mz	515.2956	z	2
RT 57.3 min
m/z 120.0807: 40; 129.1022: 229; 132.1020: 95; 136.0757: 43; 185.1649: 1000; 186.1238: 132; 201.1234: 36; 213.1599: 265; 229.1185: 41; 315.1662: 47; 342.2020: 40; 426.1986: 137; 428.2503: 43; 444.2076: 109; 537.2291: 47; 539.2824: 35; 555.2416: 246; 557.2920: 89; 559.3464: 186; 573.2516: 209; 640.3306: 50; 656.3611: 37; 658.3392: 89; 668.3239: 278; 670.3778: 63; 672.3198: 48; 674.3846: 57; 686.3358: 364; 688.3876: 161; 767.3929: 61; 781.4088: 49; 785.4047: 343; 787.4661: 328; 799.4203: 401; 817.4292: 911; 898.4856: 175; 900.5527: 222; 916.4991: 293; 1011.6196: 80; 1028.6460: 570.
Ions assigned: {"132.1020": "y1+", "559.3464": "y5+", "688.3876": "y6+", "817.4292": "y7+", "916.4991": "y8+", "213.1599": "b2+", "342.2020": "b3+", "656.3611": "b6+", "785.4047": "b7+", "898.4856": "b8+", "670.3778": "y6-H2O+", "799.4203": "y7-H2O+", "767.3929": "b7-H2O+", "185.1649": "a2+", "186.1238": "internal GK", "201.1234": "internal VE-CO", "229.1185": "internal VE", "315.1662": "internal EGK", "428.2503": "internal GKEI", "444.2076": "internal EEGK"}
Proposed peptide: IVEEGKEIL
Reliability: firm, 99%
Alternatives: n/a
Chemical formula: C46H80N10O16
Precursor error: +1.2 ppm
Share of listed intensity explained: 58%
Bonds covered: 7 of 8
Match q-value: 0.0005
Protein match: Destrin (DSTN, P60981)
Neutral mass: 1028.577 Da

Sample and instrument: The specimen is from Homo sapiens. Conditions of this sample: material: primary tumor tissue (rectum); clinical group: rectum adenocarcinoma; extract: HLA class I peptides (W6/32 immunoprecipitation). The peptides were analyzed without enzymatic digestion. Data were collected on Orbitrap Ascend.